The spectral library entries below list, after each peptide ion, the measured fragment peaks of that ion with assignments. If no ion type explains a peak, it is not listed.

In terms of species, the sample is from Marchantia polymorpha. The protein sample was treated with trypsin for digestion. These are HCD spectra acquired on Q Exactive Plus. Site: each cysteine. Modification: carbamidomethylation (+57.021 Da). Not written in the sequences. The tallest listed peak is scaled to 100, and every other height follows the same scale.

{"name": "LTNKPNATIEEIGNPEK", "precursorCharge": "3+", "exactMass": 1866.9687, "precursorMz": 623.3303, "mz_array": [102.055, 129.102, 130.086, 147.112, 171.112, 187.144, 197.127, 199.107, 209.092, 212.103, 215.139, 227.102, 241.080, 243.136, 259.092, 276.154, 283.140, 285.155, 311.169, 326.172, 329.181, 354.166, 355.197, 372.178, 373.208, 384.187, 411.726, 414.199, 420.733, 457.275, 468.266, 470.225, 487.250, 497.269, 544.271, 657.355, 668.371, 739.410, 768.385, 769.378, 770.402, 786.396, 822.446, 823.435, 840.457, 877.947, 897.431, 915.440, 953.529, 1028.527, 1082.583, 1411.698], "intensity_array": [22, 57, 11, 25, 5, 60, 9, 9, 7, 7, 60, 21, 8, 13, 15, 5, 12, 5, 5, 6, 11, 5, 10, 6, 89, 8, 30, 6, 17, 6, 8, 5, 15, 6, 97, 60, 6, 27, 15, 7, 7, 54, 40, 15, 54, 16, 20, 100, 12, 25, 9, 18], "label": ["imm(E)", "y1-H2O", "y1-NH3", "y1", "internal-IG", "a2", "b2-H2O", "internal-PE-CO", "internal-PE-H2O", "internal-PN", "b2", "internal-PE", "internal-EE-H2O", "internal-IE", "internal-EE", "y2", "internal-PNA", "internal-IGN", "b3-H2O", "b6-NH3++", "b3", "internal-IEE-H2O", "y3-H2O", "internal-IEE", "y3", "internal-PNAT", "b8-H2O++", "internal-EIGN", "b8++", "b4", "b9-H2O++", "y4-NH3", "y4", "internal-PNATI", "y5", "y6", "b6", "b7", "y7-H2O", "y7-NH3", "y14++", "y7", "b8-H2O", "b8-NH3", "b8", "y16++", "y8-H2O", "y8", "b9", "y9", "b10", "y13"]}
Chance of being right: 0.99

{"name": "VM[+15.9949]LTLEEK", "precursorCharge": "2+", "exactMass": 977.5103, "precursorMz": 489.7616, "mz_array": [102.055, 129.102, 130.086, 147.113, 183.113, 247.111, 258.145, 276.156, 344.178, 360.198, 387.188, 405.196, 408.230, 440.227, 457.268, 457.764, 518.284, 619.329, 639.368, 732.413, 815.451, 879.448], "intensity_array": [33, 33, 25, 48, 20, 59, 20, 30, 6, 30, 11, 12, 25, 11, 17, 44, 19, 36, 6, 100, 21, 31], "label": ["imm(E)", "y1-H2O", "y1-NH3", "y1", "b2-CH4SO", "b2", "y2-H2O", "y2", "internal-TLE", "b3", "y3-H2O", "y3", "y7-CH4SO++", "y7++", "internal-LTLE", "precursor-CH4SO++", "y4", "y5", "b6-CH4SO", "y6", "y7-CH4SO", "y7"]}
Chance of being right: 0.99

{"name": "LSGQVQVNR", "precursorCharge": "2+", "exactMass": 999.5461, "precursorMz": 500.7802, "mz_array": [101.071, 145.060, 158.092, 173.128, 175.119, 183.112, 186.087, 201.123, 228.134, 240.133, 255.109, 258.145, 272.133, 273.119, 285.154, 289.161, 308.183, 358.206, 363.702, 368.192, 369.178, 371.202, 372.184, 386.203, 388.229, 392.206, 435.724, 444.238, 457.272, 485.268, 491.770, 498.277, 516.288, 598.328, 615.356, 743.414, 783.412, 800.436, 870.443, 887.466], "intensity_array": [14, 7, 4, 53, 19, 10, 27, 51, 6, 12, 3, 3, 5, 21, 5, 24, 2, 4, 2, 3, 3, 4, 9, 15, 34, 7, 6, 4, 3, 5, 3, 6, 86, 3, 88, 15, 13, 100, 13, 94], "label": ["imm(Q)", "internal-SG", "y1-NH3", "a2", "y1", "b2-H2O", "internal-GQ", "b2", "internal-QV", "b3-H2O", "internal-SGQ-H2O", "b3", "y2-NH3", "internal-SGQ", "internal-GQV", "y2", "y5++", "a4", "y6-NH3++", "b4-H2O", "b4-NH3", "y3-NH3", "internal-SGQV", "b4", "y3", "y7-NH3++", "y8-NH3++", "y8++", "a5", "b5", "precursor-H2O++", "y4-H2O", "y4", "y5-NH3", "y5", "y6", "y7-NH3", "y7", "y8-NH3", "y8"]}
Chance of being right: 0.99

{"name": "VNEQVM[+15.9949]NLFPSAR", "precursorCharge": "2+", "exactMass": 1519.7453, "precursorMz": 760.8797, "mz_array": [101.071, 120.081, 175.118, 197.092, 214.119, 244.092, 247.110, 258.107, 326.133, 333.185, 343.159, 372.149, 430.240, 471.219, 577.307, 690.388, 804.427, 887.467, 951.473, 1050.530, 1114.592, 1178.576], "intensity_array": [8, 9, 18, 6, 29, 10, 6, 9, 7, 8, 9, 8, 100, 8, 49, 11, 19, 22, 34, 18, 7, 9], "label": ["imm(Q)", "imm(F)", "y1", "b2-NH3", "b2", "internal-NE", "internal-VM[+15.9949]", "internal-EQ", "b3-NH3", "y3", "b3", "internal-NEQ", "y4", "b4", "y5", "y6", "y7", "y8-CH4SO", "y8", "y9", "y10-CH4SO", "y10"]}
Chance of being right: 0.99

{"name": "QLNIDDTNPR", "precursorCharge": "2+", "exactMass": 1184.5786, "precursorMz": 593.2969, "mz_array": [101.071, 112.087, 175.119, 200.139, 214.155, 224.139, 225.123, 228.134, 242.150, 255.145, 272.171, 338.183, 339.166, 356.192, 369.187, 386.213, 451.266, 452.249, 487.262, 566.292, 584.291, 602.288, 681.319, 699.309, 717.315, 830.400, 927.417, 944.442, 1057.519], "intensity_array": [11, 5, 13, 15, 52, 19, 20, 7, 24, 11, 26, 11, 54, 11, 3, 7, 4, 4, 40, 6, 94, 37, 5, 7, 100, 33, 9, 80, 8], "label": ["a1", "imm(R-NH3)", "y1", "internal-LN-CO", "a2", "b2-H2O", "b2-NH3", "internal-LN", "b2", "y2-NH3", "y2", "b3-H2O", "b3-NH3", "b3", "y3-NH3", "y3", "b4-H2O", "b4-NH3", "y4", "b5-H2O", "precursor-H2O++", "y5", "b6-H2O", "y6-H2O", "y6", "y7", "y8-NH3", "y8", "y9"]}
Chance of being right: 0.99